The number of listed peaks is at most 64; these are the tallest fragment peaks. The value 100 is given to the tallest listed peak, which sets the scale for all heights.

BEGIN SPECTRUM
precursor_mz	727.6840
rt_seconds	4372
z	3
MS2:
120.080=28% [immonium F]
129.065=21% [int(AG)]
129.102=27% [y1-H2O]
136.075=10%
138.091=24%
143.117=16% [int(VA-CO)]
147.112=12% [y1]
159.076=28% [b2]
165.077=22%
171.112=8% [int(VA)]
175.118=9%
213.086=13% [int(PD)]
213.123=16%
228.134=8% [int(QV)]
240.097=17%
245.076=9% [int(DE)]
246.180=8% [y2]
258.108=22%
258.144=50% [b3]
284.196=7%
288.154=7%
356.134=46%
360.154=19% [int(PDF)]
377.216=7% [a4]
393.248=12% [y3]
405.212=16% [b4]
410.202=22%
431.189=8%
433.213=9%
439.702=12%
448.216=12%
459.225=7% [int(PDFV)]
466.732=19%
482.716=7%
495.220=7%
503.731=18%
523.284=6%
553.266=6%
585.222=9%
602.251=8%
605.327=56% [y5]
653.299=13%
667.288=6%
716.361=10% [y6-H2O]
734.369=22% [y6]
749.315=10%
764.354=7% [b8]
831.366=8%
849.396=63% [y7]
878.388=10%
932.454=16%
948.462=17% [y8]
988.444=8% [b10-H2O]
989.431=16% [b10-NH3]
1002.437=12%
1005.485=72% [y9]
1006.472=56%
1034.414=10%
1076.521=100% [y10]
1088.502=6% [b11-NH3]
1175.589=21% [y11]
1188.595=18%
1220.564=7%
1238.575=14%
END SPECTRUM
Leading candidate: TGVFSGTNNQVAGVDEPDFVK
Estimated confidence: 99%
Molecular formula: C95H145N25O34
Precursor error: -3.9 ppm
Backbone bonds with an ion: 14 of 20
Measured neutral mass: 2180.030 Da
Order not shown by the fragments: T1-G2, S5-N8, N9-Q10, P17-D18

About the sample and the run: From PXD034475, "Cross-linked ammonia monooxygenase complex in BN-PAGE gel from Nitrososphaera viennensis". The sample was taken from Nitrososphaera viennensis EN76. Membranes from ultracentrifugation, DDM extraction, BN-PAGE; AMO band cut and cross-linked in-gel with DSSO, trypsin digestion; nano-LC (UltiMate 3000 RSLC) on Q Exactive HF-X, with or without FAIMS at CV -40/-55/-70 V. Experimental condition: strain: EN76; material: membrane protein complex (ammonia monooxygenase band); treatment: DSSO cross-linking; medium: freshwater medium with ammonium chloride and pyruvate, continuous culture; extract: DDM membrane extract, BN-PAGE band 7. For digestion, trypsin was used. These are HCD spectra.